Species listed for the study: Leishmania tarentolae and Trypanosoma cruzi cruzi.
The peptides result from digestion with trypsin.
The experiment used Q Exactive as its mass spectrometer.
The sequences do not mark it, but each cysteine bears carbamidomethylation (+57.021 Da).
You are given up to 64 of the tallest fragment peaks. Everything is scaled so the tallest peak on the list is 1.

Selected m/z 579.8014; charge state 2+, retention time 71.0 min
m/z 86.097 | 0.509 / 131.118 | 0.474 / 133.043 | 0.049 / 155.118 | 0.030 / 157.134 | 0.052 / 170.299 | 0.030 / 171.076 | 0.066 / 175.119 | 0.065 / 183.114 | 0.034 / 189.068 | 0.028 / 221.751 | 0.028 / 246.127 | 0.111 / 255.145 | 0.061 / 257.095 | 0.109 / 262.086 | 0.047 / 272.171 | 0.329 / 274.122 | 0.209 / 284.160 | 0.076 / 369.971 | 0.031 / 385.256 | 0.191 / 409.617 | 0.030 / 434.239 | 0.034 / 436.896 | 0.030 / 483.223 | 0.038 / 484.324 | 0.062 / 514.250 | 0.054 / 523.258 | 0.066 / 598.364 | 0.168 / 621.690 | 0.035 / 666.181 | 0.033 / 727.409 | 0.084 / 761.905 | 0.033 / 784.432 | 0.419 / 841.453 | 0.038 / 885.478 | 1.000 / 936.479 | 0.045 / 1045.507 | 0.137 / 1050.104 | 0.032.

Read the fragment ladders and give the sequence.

The precursor appears at m/z 579.8014 with charge 2+; its neutral mass is 1157.588 Da.

y ions: C-terminus first, starting mass water plus a proton (19.018):
y1 175.119: +156.101 = R
y2 272.171: +97.052 = P
y3 385.256: +113.085 = L/I
y4 484.324: +99.068 = V
y5 598.364: +114.040 = N
y6 727.409: +129.045 = E
y7 784.432: +57.023 = G
y8 885.478: +101.046 = T
y9 1045.507: +160.029 = C(+57.02)
Delta mass, final y ion to intact peptide (MH+): 113.09 = L/I

Assigned peptide LCTGENVLPR, theoretical mass 1157.586 Da. The steps do not tell L from I, so the letters chosen there are not shown by the ladders.

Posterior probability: 0.99
Identified fragments: 885.478: y_8 | 86.097: L/I immonium | 784.432: y_7 | 272.171: y_2 | 274.122: b_2 | 385.256: y_3 | 598.364: y_5 | 1045.507: y_9 | 246.127: a_2 | 727.409: y_6 | 523.258: y_9^2 | 175.119: y_1 | 484.324: y_4 | 255.145: y_2-NH3 | 514.250: y_9-H2O^2 | 133.043: C(cam) immonium | 262.086: CT internal | 434.239: y_8-H2O^2